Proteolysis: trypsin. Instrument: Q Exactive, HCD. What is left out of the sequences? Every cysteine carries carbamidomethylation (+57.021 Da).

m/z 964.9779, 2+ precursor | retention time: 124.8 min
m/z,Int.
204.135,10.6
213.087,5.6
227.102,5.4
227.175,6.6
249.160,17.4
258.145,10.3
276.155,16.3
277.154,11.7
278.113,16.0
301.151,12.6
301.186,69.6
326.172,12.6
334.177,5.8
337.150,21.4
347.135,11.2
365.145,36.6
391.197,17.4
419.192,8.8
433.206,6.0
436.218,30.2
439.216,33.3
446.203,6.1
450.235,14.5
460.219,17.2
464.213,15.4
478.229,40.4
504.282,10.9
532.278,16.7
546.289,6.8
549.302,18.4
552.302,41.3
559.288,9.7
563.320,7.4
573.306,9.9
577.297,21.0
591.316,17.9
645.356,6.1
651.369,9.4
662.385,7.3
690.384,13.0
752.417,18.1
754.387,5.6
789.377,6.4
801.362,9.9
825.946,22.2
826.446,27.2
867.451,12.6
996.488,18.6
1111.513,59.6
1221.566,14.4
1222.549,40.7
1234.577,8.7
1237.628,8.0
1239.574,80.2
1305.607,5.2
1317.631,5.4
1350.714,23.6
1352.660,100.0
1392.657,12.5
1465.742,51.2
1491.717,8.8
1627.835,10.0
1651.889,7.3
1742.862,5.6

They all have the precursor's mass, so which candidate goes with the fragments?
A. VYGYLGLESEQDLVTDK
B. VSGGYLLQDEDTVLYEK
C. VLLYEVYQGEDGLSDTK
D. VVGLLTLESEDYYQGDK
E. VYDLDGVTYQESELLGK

B = VSGGYLLQDEDTVLYEK. Count of matched b and y ions: 2 for A, 16 for B, 0 for C, 0 for D and 1 for E.

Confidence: 99%
Matched peaks:
  227.175 internal-LL
  249.160 internal-YL-CO
  258.145 y2-H2O
  276.155 y2
  277.154 internal-YL
  278.113 internal-GGY
  301.151 b4
  334.177 internal-GYL
  365.145 internal-SGGY
  391.197 internal-GGYL
  436.218 a5
  439.216 y3
  446.203 b5-H2O
  464.213 b5
  549.302 a6
  552.302 y4
  559.288 b6-H2O
  577.297 b6
  651.369 y5
  662.385 a7
  690.384 b7
  752.417 y6
  867.451 y7
  996.488 y8
  1111.513 y9
  1221.566 y10-H2O
  1222.549 y10-NH3
  1239.574 y10
  1352.660 y11
  1465.742 y12
  1742.862 y15